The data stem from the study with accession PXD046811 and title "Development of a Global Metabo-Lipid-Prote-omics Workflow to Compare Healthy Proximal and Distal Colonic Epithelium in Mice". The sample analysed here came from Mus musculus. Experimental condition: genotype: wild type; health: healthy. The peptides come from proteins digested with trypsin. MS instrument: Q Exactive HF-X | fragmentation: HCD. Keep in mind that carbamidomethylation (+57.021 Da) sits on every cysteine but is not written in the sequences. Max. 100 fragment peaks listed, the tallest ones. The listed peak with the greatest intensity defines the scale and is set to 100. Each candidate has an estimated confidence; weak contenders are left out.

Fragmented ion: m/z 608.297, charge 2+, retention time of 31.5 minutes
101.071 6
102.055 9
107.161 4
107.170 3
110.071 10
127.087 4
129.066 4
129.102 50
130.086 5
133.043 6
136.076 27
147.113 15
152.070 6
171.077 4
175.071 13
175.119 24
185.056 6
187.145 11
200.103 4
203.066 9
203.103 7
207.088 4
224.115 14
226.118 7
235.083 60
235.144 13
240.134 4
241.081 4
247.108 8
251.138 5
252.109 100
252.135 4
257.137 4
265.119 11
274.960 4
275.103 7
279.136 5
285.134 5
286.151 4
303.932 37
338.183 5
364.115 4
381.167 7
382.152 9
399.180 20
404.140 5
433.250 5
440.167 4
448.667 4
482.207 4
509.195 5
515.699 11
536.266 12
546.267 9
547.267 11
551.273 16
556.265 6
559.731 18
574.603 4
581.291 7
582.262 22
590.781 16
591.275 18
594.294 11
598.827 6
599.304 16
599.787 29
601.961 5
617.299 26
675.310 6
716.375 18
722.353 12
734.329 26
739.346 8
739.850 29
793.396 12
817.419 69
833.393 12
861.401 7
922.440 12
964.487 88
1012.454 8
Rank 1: NHFTVAQNER
Match confidence: high, 99%
Modified residues: none; Formula: C51H78N18O17; Theoretical neutral mass: 1214.5792 Da; Bond coverage: 7 of 9; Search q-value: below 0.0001; From protein: Sulfotransferase 1C2 (Sult1c2, Q9D939); Protein positions: 267-276
Ions assigned:
101.071 imm. Q
102.055 imm. E
110.071 imm. H
175.119 y1
200.103 internal AQ
224.115 a2
235.083 b2-NH3
252.109 b2
285.134 internal HF
286.151 y2-H2O
381.167 b3-H2O
382.152 b3-NH3
399.180 b3
482.207 b4-H2O
546.267 y4
551.273 y9^2+
581.291 b5-H2O
582.262 b5-NH3
599.304 b5
599.787 p-NH3^2+
617.299 y5
716.375 y6
817.419 y7
964.487 y8